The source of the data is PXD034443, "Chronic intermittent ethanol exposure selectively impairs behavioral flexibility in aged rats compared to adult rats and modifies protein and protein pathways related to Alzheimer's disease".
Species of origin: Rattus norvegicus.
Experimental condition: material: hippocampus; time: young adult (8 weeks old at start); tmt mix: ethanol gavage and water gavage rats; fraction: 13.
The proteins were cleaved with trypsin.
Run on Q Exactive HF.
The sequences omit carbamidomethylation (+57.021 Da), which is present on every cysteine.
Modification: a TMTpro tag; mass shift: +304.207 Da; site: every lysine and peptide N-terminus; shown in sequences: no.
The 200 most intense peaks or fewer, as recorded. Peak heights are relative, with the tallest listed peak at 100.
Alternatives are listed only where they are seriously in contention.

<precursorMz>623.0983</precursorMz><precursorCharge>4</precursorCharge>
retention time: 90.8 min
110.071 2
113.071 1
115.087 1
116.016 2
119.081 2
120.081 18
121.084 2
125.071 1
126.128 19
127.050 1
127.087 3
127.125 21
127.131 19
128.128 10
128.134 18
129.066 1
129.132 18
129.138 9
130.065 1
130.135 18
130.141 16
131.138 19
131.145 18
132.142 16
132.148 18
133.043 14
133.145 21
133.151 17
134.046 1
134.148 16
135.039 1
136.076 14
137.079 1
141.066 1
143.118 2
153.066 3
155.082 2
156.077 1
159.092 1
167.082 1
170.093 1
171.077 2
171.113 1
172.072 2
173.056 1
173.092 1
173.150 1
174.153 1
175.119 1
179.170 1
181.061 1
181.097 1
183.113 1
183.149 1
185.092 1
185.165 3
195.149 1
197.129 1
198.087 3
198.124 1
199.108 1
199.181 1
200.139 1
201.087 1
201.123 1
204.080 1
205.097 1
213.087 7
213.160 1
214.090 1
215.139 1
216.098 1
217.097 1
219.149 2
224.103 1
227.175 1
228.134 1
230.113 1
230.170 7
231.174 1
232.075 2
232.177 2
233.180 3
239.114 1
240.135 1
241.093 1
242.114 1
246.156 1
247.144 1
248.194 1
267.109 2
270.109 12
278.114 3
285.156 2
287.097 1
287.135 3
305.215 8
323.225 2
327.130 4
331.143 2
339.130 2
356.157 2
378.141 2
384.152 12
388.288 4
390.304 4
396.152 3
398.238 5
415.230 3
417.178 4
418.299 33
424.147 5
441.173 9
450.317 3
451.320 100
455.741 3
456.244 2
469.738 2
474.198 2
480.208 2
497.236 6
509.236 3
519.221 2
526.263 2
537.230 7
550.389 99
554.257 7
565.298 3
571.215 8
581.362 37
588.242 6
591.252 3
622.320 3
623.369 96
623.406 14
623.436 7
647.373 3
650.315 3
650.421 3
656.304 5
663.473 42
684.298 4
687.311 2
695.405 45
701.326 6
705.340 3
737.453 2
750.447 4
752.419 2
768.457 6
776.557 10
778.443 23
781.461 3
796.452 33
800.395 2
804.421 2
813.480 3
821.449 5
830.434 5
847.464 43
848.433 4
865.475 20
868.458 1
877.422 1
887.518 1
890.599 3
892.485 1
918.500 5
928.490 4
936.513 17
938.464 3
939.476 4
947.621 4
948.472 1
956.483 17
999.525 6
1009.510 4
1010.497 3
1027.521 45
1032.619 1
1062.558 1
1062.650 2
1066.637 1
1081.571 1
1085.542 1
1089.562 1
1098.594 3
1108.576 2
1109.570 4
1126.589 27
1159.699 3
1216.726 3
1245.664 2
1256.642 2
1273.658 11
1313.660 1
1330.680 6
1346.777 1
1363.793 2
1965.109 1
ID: LYNTCAVFGPDGNLLVK
Match confidence: 99%
Elemental formula: C101[13C]14H183N23[15N]4O31S | Precursor error: -0.2 ppm | Explained intensity: 73% | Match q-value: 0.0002 | Source protein: Omega-amidase NIT2 (Nit2, Q497B0) | Protein positions: 93-109 | Precursor neutral mass: 2488.364 Da
Peak assignments:
F immonium 120.081
F immonium M+1 121.084
reporter ion 126.128
int. GP-28 127.087
reporter ion 127.125
reporter ion 127.131
reporter ion 128.128
reporter ion 128.134
reporter ion 129.132
reporter ion 129.138
reporter ion 130.135
reporter ion 130.141
reporter ion 131.138
reporter ion 131.145
reporter ion 132.142
reporter ion 132.148
C(cam) immonium 133.043
reporter ion 133.145
reporter ion 133.151
C(cam) immonium M+1 134.046
reporter ion 134.148
Y immonium 136.076
Y immonium M+1 137.079
int. AV-28 143.118
int. GP 155.082
int. AV 171.113
int. GN 172.072
int. DG 173.056
int. PD-28 185.092
int. LV-28 185.165
int. NT-18 198.087
int. LL-28 199.181
int. NL-28 200.139
int. CA-28 204.080
int. FG 205.097
int. PD 213.087
int. LV 213.160
int. PD M+1 214.090
int. NT 216.098
int. VF-28 219.149
int. LL 227.175
int. NL 228.134
int. CA 232.075
int. VF 247.144
int. GPD 270.109
int. YN 278.114
int. GNL 285.156
int. DGN 287.097
tag ion 305.215
int. GPDG 327.130
int. CAV 331.143
int. PDGN 384.152
a(1) 390.304
int. GNLL 398.238
int. FGPD 417.178
b(1) 418.299
y(1) 451.320
int. PDGNL 497.236
y(2) 550.389
b(2) 581.362
y(3) 663.473
b(3) 695.405
a(4) 768.457
y(4) 776.557
b(4)-18 778.443
b(4) 796.452
y(13)^2 847.464
y(5) 890.599
a(5) 928.490
b(5)-18 938.464
y(6) 947.621
b(5) 956.483
a(6) 999.525
b(6)-18 1009.510
b(6)-17 1010.497
b(6) 1027.521
y(7) 1062.650
a(7) 1098.594
b(7)-18 1108.576
b(7)-17 1109.570
b(7) 1126.589
y(8) 1159.699
y(9) 1216.726
a(8) 1245.664
b(8)-17 1256.642
b(8) 1273.658
b(9)-17 1313.660
b(9) 1330.680
y(10) 1363.793